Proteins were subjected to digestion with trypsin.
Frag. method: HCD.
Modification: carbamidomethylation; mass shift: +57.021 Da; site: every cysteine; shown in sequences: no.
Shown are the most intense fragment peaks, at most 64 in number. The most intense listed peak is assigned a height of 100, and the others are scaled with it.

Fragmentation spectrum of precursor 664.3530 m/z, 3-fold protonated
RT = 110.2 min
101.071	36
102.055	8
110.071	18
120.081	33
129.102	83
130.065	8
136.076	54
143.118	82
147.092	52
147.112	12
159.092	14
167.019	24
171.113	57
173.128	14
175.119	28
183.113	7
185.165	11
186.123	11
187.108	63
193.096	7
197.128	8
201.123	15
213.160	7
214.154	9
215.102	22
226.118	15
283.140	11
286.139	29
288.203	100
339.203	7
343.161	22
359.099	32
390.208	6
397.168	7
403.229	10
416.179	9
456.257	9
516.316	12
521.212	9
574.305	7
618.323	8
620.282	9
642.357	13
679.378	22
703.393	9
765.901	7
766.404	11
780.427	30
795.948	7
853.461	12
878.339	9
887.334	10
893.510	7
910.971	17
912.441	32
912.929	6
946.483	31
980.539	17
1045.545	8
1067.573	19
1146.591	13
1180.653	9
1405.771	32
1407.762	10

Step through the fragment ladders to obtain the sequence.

The precursor m/z of 664.3530 at charge 3+ translates to a neutral mass of 1990.037 Da.

With water plus a proton (19.018) as the starting point, the y ladder from the C-terminus reads:
y1 175.119: +156.101 = R
y2 288.203: +113.084 = L/I
y3 403.229: +115.026 = D
y4 516.316: +113.087 = L/I
y5 679.378: +163.062 = Y
y6 780.427: +101.049 = T
y7 893.510: +113.083 = L/I
y8 980.539: +87.029 = S
y9 1067.573: +87.034 = S
y10 1180.653: +113.080 = L/I
y12 1405.771: +225.118 = a gap that may be P + Q (this step gives no order)
Between the last y ion and the whole peptide (MH+): 585.27 = a gap of unknown composition

The b series goes from the N-terminus, and its starting value is a proton (1.007):
b2 171.113: +170.106 = a gap that may be A + V, or G + L/I (this step gives no order)
b3 286.139: +115.026 = D

Between the cleavages of b 286.139 and y 1405.771, by the precursor mass: 300.14 = a gap that may be H + Y, or N + W (this step gives no order)

The steps fix [gap 170.106]D[gap 300.14][gap 225.118]LSSLTYLDLR, where a mass stands for residues that they leave open. L stands for leucine or isoleucine, which have the same mass.

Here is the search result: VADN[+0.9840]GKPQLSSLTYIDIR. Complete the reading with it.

Gap 170.106 -> VA (170.106)
Gap 300.14 -> N[+0.9840]GK (300.143)
Gap 225.118 -> PQ (225.111)
Whole peptide: calculated 1990.037 Da, measured 1990.037.

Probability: 99%
Annotated peaks: y2 (288.20), a2 (143.12), b2 (171.11), immonium Y (136.08), immonium Q (101.07), y12 (1405.77), y17²⁺ (946.48), y6 (780.43), b3 (286.14), y1 (175.12), y5 (679.38), y9 (1067.57), y16²⁺ (910.97), y8 (980.54), internal-PQ (226.12), internal-LS (201.12), internal-LS-CO (173.13), y4 (516.32), y15²⁺ (853.46), internal-GK (186.12), y3 (403.23), y10 (1180.65), y12²⁺ (703.39), internal-DN[+0.9840]GK (416.18), internal-PQL (339.20), y14²⁺ (795.95), y7 (893.51), internal-LS-H2O (183.11)